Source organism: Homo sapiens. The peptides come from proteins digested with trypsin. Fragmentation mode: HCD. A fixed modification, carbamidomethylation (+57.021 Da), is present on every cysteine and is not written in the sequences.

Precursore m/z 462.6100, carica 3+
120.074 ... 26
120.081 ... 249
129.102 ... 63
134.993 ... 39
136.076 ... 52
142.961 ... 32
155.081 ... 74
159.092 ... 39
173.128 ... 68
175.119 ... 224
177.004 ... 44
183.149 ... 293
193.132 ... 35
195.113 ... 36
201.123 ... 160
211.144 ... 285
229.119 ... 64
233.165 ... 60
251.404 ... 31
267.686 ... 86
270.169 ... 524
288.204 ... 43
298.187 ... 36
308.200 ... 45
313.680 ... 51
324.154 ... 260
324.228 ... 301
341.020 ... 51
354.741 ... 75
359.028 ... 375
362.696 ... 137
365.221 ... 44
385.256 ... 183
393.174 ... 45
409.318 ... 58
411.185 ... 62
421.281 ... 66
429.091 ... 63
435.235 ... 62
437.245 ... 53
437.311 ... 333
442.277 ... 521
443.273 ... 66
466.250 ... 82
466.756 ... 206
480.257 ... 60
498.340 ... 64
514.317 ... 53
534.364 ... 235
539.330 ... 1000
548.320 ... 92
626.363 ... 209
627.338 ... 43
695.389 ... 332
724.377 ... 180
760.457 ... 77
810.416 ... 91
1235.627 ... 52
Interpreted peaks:
175.119	y1
288.204	y2
385.256	y3
193.132	y3^2
442.277	y4
539.330	y5
270.169	y5^2
626.363	y6
313.680	y6^2
211.144	b2
324.228	b3
437.311	b4
534.364	b5
760.457	b7
466.250	y9-18^2
183.149	a2
409.318	a4
155.081	int PG
195.113	int PP
324.154	int PPE
365.221	int PGPL
411.185	int PPES
421.281	int PLLP
Top candidate: LPLLPPESPGPLR
How sure: 0.99
Modified residues: none | Calculated mass: 1384.8078 Da | Mass error: +0.2 ppm | Share of listed intensity explained: 61% | Measured neutral mass: 1384.808 Da